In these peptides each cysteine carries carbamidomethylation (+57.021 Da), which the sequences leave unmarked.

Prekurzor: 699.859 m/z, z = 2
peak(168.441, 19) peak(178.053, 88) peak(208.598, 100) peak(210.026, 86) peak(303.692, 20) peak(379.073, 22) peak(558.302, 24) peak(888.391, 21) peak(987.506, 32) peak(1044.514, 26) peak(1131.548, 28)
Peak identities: y5 at 558.302, y10 at 987.506, y11 at 1044.514, y12 at 1131.548
Putative IDs: {"APVSGPGGAFPASQR": "90%"}
Share of listed intensity explained: 24% | Backbone bonds with an ion: 4 of 14 | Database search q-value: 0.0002 | Organism: Amycolatopsis mediterranei | Precursor neutral mass: 1397.703 Da

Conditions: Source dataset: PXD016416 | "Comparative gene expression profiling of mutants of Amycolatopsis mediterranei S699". Derived from Amycolatopsis mediterranei S699. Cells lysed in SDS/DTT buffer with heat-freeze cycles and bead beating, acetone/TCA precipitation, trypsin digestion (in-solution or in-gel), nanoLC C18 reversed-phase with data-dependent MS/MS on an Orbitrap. Conditions of this sample: material: cells. The proteins underwent trypsin digestion. MS instrument: Q Exactive.